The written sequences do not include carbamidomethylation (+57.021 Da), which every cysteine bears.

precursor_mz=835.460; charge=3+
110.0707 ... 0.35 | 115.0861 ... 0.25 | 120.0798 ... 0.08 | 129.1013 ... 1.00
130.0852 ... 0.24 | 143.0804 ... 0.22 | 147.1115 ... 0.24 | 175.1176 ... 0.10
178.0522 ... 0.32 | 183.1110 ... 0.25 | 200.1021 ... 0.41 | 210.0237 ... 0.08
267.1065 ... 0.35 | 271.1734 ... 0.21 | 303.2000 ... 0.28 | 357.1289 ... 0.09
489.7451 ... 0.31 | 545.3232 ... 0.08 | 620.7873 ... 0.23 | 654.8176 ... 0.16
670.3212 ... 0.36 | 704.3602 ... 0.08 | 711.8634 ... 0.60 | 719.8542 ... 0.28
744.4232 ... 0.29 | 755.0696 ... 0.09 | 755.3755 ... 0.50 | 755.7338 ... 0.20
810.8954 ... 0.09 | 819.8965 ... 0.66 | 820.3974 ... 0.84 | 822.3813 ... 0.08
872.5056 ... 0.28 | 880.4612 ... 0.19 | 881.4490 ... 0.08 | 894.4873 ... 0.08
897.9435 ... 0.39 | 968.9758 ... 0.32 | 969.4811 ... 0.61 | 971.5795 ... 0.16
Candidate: KIHEIQTIEQANQVKAQLEGVK
P(correct): 0.90
Mods: none
Elemental formula: C109H186N32O35
Matched intensity: 26%
Bonds covered: 7 of 21
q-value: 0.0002
Protein's organism: Streptomyces coelicolor
Observed mass: 2503.358 Da
Order taken from the database: K1-I2, H3-Q13, A16-Q17, L18-E19, G20-V21
Peak identities:
| m/z | ion |
|---|---|
| 110.0707 | immonium H |
| 129.1013 | y1-18 |
| 130.0852 | y1-17 |
| 147.1115 | y1 |
| 303.2000 | y3 |
| 545.3232 | y5 |
| 744.4232 | y7 |
| 755.0696 | y20^3+ |
| 872.5056 | y8 |
| 971.5795 | y9 |

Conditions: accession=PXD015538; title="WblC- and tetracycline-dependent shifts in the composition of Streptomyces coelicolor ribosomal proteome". In terms of species, the sample is from Streptomyces coelicolor A3(2). The study tests whether the antibiotic-responsive transcription factor WblC (WhiB7) changes the protein composition of ribosomes during tetracycline stress in Streptomyces coelicolor. 70S ribosome fractions from untreated wild type, tetracycline-treated wild type and tetracycline-treated ΔwblC cells were compared by label-free quantitative proteomics. The peptides come from proteins digested with trypsin. Measured on Q Exactive (HCD).